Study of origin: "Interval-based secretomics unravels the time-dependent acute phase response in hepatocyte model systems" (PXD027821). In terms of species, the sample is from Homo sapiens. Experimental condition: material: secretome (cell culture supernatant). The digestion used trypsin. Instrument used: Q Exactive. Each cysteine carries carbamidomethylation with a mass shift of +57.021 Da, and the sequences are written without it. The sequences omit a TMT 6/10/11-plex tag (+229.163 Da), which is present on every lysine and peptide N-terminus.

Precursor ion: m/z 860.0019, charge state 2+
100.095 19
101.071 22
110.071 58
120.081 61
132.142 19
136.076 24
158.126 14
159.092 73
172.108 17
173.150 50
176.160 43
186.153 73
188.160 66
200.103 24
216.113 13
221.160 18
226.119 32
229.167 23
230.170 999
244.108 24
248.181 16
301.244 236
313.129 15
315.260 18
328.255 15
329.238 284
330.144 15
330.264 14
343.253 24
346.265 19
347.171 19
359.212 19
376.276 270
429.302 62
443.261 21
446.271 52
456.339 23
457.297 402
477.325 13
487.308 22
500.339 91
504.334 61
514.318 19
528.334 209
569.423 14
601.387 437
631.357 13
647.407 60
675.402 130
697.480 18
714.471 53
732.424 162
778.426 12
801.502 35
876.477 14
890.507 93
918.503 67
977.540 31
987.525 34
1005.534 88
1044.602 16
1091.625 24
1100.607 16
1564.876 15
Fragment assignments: 376.276 = y1 +K, 504.334 = y2 +Q, 601.387 = y3 +P, 714.471 = y4 +L, 801.502 = y5 +S, 1044.602 = y7 +GW, 329.238 = b1 +V, 457.297 = b2 +Q, 528.334 = b3 +A, 675.402 = b4 +F, 732.424 = b5 +G, 918.503 = b6 +W, 1005.534 = b7 +S, 487.308 = y2-NH3, 987.525 = b7-H2O, 1100.607 = b8-H2O, 301.244 = a1, 429.302 = a2, 500.339 = a3, 647.407 = a4, 890.507 = a6, 977.540 = a7, 172.108 = int QA-CO, 200.103 = int QA, 216.113 = int GW-CO, 226.119 = int PQ, 244.108 = int GW, 347.171 = int QAF, 101.071 = Imm-Q, 120.081 = Imm-F, 159.092 = Imm-W, 230.170 = cleaved tag
Ranking:
1. VQAFGWSLPQK: 0.99
PTMs: only the fixed ones
Mass error: -1.7 ppm
Intensity explained: 84%
Backbone bonds with an ion: 10 of 10
Protein match: C-Jun-amino-terminal kinase-interacting protein 4 (SPAG9, O60271)
Location: 643-653
Order not shown by the fragments: none